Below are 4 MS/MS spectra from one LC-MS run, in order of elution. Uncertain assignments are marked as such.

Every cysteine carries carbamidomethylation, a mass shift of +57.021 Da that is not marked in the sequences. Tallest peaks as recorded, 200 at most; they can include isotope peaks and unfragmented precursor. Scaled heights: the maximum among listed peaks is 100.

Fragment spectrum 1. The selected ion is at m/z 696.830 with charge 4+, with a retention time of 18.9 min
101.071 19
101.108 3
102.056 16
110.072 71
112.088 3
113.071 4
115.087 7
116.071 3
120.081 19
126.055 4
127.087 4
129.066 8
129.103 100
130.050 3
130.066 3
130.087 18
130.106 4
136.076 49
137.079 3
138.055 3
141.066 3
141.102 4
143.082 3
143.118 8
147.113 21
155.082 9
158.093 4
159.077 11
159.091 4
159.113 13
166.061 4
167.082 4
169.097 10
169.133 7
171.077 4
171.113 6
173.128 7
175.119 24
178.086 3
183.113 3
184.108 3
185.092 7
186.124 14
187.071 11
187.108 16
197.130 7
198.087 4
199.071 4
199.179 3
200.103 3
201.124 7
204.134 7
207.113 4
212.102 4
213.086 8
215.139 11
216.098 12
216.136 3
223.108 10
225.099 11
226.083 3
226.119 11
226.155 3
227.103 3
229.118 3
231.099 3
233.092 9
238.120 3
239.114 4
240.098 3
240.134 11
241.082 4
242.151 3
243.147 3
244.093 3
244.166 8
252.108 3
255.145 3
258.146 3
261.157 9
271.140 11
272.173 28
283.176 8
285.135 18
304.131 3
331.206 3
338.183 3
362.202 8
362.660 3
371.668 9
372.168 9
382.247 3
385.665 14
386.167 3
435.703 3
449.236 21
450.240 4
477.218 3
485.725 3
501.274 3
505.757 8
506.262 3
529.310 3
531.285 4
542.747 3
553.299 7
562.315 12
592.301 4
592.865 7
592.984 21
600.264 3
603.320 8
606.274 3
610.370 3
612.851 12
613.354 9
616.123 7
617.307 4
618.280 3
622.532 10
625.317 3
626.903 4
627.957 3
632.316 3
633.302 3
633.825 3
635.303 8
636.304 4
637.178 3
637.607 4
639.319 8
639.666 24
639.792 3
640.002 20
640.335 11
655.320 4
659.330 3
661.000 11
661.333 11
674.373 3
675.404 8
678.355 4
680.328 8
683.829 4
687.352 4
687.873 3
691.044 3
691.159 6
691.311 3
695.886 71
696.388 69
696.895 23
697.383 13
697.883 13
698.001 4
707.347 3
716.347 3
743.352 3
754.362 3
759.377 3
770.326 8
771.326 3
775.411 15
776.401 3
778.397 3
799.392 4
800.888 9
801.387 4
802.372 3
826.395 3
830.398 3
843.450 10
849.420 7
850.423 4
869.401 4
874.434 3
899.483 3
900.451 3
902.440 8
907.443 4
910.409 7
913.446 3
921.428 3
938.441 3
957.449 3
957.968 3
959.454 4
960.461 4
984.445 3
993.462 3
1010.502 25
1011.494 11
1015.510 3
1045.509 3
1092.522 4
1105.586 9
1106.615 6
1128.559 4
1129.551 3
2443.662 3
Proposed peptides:
  YSAHSSHVTN(+0.98)VSFTHNDSHLISTGGK [80%]
  YSAHSSHVTNVSFTHNDSHLISTGGK isolated at M+1 [10%]
Protein's organism: Homo sapiens; Observed mass: 2783.291 Da
Interpreted peaks (best match):
mz,ion
147.113,y1
204.134,y2
261.157,y3
362.202,y4
449.236,y5
562.315,y6
675.404,y7
899.483,y9
1128.559,y11
683.829,y13^2
800.888,y15^2
639.319,y18^3
874.434,y25^3
770.326,b7
385.665,b7^2
869.401,b8
485.725,b9^2
129.103,y1-H2O
130.087,y1-NH3
186.124,y2-H2O
187.108,y2-NH3
243.147,y3-H2O
233.092,b2-H2O
304.131,b3-H2O
223.108,a2
198.087,int TGG-H2O
216.098,int TGG
338.183,int HVT
101.108,immonium K
110.072,immonium H
120.081,immonium F
136.076,immonium Y
137.079,immonium Y M+1
386.167,b7^2 M+1
450.240,y5 M+1
771.326,b7 M+1
801.387,y15^2 M+1

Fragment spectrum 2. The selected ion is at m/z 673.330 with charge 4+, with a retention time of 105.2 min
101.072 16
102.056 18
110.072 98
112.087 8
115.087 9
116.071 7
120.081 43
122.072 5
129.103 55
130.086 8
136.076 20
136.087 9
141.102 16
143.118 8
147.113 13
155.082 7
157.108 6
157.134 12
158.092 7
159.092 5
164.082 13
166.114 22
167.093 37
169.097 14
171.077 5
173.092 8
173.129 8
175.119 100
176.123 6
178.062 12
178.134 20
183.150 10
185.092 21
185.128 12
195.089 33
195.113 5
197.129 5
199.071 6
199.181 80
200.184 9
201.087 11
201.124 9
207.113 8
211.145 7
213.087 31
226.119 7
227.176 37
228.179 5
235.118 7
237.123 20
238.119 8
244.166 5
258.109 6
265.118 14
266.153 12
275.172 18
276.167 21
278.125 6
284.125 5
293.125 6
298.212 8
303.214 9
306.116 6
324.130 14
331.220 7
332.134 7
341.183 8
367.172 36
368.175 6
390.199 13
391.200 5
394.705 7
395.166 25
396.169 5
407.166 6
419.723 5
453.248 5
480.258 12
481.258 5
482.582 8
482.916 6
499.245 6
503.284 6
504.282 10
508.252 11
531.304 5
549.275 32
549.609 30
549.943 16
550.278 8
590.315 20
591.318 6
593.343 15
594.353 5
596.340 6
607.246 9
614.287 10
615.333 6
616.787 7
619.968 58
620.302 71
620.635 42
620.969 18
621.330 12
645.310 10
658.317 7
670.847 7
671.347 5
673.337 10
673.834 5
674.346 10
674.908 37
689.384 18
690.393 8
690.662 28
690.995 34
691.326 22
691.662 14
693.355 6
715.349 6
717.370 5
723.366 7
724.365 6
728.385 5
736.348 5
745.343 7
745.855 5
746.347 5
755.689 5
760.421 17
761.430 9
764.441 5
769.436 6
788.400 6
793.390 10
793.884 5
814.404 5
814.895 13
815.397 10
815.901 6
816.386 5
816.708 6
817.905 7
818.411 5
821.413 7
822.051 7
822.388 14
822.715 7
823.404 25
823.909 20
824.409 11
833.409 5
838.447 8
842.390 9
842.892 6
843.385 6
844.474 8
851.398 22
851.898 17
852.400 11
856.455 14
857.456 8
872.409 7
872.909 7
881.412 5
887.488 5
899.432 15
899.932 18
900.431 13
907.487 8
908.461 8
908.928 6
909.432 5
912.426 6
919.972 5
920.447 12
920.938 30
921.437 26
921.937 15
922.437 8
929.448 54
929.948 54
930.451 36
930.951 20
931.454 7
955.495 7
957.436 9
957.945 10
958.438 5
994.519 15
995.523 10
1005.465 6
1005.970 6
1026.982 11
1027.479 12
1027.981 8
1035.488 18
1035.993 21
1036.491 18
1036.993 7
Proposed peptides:
  LLAEGHPDPDAELQRMEQEAERR [99%]
Elemental formula: C111H180N36O40S; Calculated monoisotopic mass: 2689.2878 Da; Protein's organism: Homo sapiens; Observed mass: 2689.291 Da
Interpreted peaks:
mz,ion
175.119,y1
331.220,y2
166.114,y2^2
531.304,y4
266.153,y4^2
788.400,y6
394.705,y6^2
723.366,y11^2
482.582,y11^3
823.404,y13^2
549.275,y13^3
929.448,y15^2
619.968,y15^3
658.317,y16^3
1035.488,y17^2
690.662,y17^3
736.348,y18^3
822.051,y21^3
616.787,y21^4
227.176,b2
298.212,b3
621.330,b6
833.409,b8
157.108,y1-H2O
158.092,y1-NH3
899.432,y7-H2O
814.404,y13-H2O^2
814.895,y13-NH3^2
872.409,y14-NH3^2
920.447,y15-H2O^2
920.938,y15-NH3^2
1026.982,y17-NH3^2
614.287,b12-H2O^2
199.181,a2
593.343,a6
157.134,int LA-CO
167.093,int GH-CO
173.092,int AE-CO
185.092,int PD-CO
185.128,int LA
195.089,int GH
201.087,int AE
213.087,int PD
235.118,int HP
258.109,int EQ
284.125,int PDA
324.130,int EGH
395.166,int AEGH
407.166,int GHPD
101.072,immonium Q
102.056,immonium E
110.072,immonium H
112.087,immonium R-NH3
176.123,y1 M+1
200.184,a2 M+1
228.179,b2 M+1
396.169,int AEGH M+1
482.916,y11^3 M+1
549.609,y13^3 M+1
549.943,y13^3 M+2
550.278,y13^3 M+3
620.302,y15^3 M+1
620.635,y15^3 M+2
620.969,y15^3 M+3
690.995,y17^3 M+1
691.326,y17^3 M+2
691.662,y17^3 M+3
815.397,y13-NH3^2 M+1
815.901,y13-NH3^2 M+2
822.388,y21^3 M+1
822.715,y21^3 M+2
823.909,y13^2 M+1
824.409,y13^2 M+2
872.909,y14-NH3^2 M+1
900.431,y7-H2O M+1
921.437,y15-NH3^2 M+1
921.937,y15-NH3^2 M+2
922.437,y15-NH3^2 M+3
929.948,y15^2 M+1
930.451,y15^2 M+2
930.951,y15^2 M+3
1027.479,y17-NH3^2 M+1
1027.981,y17-NH3^2 M+2
1035.993,y17^2 M+1
1036.491,y17^2 M+2
1036.993,y17^2 M+3

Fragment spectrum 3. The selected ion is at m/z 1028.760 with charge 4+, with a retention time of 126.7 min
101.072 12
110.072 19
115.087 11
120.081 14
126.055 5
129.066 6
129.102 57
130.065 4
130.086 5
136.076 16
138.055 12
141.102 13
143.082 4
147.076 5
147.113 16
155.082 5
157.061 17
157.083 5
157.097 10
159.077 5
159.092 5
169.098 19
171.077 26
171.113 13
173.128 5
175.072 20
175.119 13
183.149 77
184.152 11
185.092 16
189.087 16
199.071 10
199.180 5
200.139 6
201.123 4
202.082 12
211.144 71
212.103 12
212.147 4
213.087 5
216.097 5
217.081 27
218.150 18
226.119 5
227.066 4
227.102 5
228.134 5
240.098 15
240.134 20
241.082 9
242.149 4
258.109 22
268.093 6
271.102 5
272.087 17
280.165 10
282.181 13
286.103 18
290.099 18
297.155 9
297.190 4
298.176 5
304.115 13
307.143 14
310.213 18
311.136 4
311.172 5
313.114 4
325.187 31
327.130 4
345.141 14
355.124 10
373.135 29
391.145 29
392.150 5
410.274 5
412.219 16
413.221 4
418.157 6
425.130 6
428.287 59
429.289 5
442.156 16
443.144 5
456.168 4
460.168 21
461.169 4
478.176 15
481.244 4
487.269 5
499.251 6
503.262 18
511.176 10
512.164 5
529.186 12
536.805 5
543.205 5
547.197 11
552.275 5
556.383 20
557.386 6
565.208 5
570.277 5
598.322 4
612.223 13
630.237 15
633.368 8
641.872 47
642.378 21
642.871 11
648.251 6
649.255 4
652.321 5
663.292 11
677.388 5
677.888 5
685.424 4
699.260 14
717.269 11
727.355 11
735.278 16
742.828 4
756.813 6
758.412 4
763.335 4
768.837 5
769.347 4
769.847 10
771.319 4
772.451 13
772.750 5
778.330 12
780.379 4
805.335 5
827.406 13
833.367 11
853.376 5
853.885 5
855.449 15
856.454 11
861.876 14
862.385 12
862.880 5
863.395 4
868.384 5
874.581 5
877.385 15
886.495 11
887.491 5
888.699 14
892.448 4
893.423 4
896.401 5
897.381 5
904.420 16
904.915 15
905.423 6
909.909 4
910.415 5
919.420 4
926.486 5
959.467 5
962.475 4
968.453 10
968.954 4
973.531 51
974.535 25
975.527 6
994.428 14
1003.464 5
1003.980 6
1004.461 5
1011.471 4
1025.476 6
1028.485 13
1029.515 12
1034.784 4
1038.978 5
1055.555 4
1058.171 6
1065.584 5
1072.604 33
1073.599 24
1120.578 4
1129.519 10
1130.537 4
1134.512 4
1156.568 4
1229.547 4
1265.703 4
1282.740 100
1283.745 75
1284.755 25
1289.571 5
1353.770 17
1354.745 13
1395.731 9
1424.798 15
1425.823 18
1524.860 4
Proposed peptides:
  SSDTSSTSPLNSSASQEELHQDEGLVAAPIVSNSEKPIAK isolated at M+1 [80%]
Observed mass: 4111.011 Da (M+1 peak)
Interpreted peaks:
mz,ion
147.113,y1
218.150,y2
428.287,y4
556.383,y5
685.424,y6
772.451,y7
886.495,y8
973.531,y9
487.269,y9^2
325.187,y9^3
1072.604,y10
536.805,y10^2
1282.740,y12
641.872,y12^2
1353.770,y13
677.388,y13^2
1424.798,y14
772.750,y22^3
175.072,b2
290.099,b3
391.145,b4
478.176,b5
565.208,b6
129.102,y1-H2O
130.086,y1-NH3
200.139,y2-H2O
201.123,y2-NH3
410.274,y4-H2O
1265.703,y12-NH3
633.368,y12-NH3^2
157.061,b2-H2O
272.087,b3-H2O
373.135,b4-H2O
460.168,b5-H2O
547.197,b6-H2O
648.251,b7-H2O
735.278,b8-H2O
147.076,a2
240.134,int AAP
242.149,int VAA
280.165,int SPL-H2O
282.181,int API
286.103,int SDT-H2O
298.176,int SPL
304.115,int SDT
310.213,int PIV
327.130,int SQE-H2O
345.141,int SQE
412.219,int SPLN
418.157,int SNSE
499.251,int PLNSS
598.322,int PIVSNS
101.072,immonium Q
110.072,immonium H
392.150,b4 M+1
413.221,int SPLN M+1
429.289,y4 M+1
461.169,b5-H2O M+1
557.386,y5 M+1
642.378,y12^2 M+1
649.255,b7-H2O M+1
677.888,y13^2 M+1
887.491,y8 M+1
974.535,y9 M+1
1073.599,y10 M+1
1283.745,y12 M+1
1284.755,y12 M+2

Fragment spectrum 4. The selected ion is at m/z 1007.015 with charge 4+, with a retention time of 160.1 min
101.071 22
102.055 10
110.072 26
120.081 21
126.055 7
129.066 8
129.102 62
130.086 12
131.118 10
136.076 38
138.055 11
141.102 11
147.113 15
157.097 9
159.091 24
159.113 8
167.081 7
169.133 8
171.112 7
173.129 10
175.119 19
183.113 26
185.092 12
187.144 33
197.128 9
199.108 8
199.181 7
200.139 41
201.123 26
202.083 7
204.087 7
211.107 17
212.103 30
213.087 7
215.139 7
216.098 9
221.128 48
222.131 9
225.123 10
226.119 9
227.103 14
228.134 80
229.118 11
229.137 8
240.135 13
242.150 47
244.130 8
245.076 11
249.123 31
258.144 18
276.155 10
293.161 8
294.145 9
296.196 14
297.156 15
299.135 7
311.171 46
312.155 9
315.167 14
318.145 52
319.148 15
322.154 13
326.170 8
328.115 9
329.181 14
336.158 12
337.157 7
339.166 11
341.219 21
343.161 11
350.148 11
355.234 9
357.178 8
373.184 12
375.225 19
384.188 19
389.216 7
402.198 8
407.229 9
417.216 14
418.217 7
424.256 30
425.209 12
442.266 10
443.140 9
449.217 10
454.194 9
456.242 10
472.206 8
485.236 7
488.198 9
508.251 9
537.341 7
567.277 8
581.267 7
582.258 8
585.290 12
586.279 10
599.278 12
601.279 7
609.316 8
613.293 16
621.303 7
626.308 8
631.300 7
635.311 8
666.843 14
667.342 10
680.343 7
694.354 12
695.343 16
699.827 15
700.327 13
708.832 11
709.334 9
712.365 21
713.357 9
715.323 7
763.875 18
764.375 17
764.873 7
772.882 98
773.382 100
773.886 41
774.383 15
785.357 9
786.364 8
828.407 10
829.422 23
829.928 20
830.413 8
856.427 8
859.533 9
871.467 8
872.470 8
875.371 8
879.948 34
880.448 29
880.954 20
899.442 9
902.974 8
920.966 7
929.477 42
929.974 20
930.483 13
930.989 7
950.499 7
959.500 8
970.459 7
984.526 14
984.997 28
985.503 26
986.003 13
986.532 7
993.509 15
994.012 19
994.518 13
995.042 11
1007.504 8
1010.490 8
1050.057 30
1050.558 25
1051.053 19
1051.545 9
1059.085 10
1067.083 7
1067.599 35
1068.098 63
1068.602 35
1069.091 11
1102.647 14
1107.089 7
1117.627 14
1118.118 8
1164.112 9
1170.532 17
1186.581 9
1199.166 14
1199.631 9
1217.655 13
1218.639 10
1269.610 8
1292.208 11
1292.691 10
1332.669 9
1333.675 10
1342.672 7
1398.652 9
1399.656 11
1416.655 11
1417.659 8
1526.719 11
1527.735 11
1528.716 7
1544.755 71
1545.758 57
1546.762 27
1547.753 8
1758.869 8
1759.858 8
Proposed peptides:
  INSSPNVNTTASGVEDLNIIQVTIPDDDNERLSKVEK [90%]
Elemental formula: C169H282N48O65; Calculated monoisotopic mass: 4024.0237 Da; Protein's organism: Homo sapiens; Observed mass: 4024.031 Da
Interpreted peaks:
mz,ion
147.113,y1
276.155,y2
375.225,y3
859.533,y7
1217.655,y10
1332.669,y11
666.843,y11^2
1544.755,y13
772.882,y13^2
829.422,y14^2
1758.869,y15
879.948,y15^2
929.477,y16^2
993.509,y17^2
1050.057,y18^2
228.134,b2
315.167,b3
402.198,b4
613.293,b6
712.365,b7
1186.581,b12
1342.672,b14
129.102,y1-H2O
130.086,y1-NH3
258.144,y2-H2O
1199.631,y10-H2O
763.875,y13-H2O^2
920.966,y16-NH3^2
984.997,y17-NH3^2
1333.675,y23-NH3^2
211.107,b2-NH3
297.156,b3-H2O
384.188,b4-H2O
694.354,b7-H2O
695.343,b7-NH3
1010.490,b10-H2O
200.139,a2
216.098,int ASG
226.119,int SGV-H2O
244.130,int SGV
299.135,int SPN
311.171,int PNV
326.170,int IPD
328.115,int PDD
329.181,int QVT
341.219,int LNI
343.161,int DLN
355.234,int IIQ
442.266,int IQVT
443.140,int PDDD
456.242,int DLNI
472.206,int EDLN
101.071,immonium Q
102.055,immonium E
229.137,b2 M+1
667.342,y11^2 M+1
764.375,y13-H2O^2 M+1
764.873,y13-H2O^2 M+2
773.382,y13^2 M+1
773.886,y13^2 M+2
774.383,y13^2 M+3
829.928,y14^2 M+1
880.448,y15^2 M+1
880.954,y15^2 M+2
929.974,y16^2 M+1
930.483,y16^2 M+2
930.989,y16^2 M+3
985.503,y17-NH3^2 M+1
986.003,y17-NH3^2 M+2
994.012,y17^2 M+1
994.518,y17^2 M+2
1050.558,y18^2 M+1
1051.053,y18^2 M+2
1051.545,y18^2 M+3
1545.758,y13 M+1
1546.762,y13 M+2
1547.753,y13 M+3
1759.858,y15 M+1

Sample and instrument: Organism(s): Homo sapiens. Peptides were generated by digestion with trypsin. Fragmented by HCD.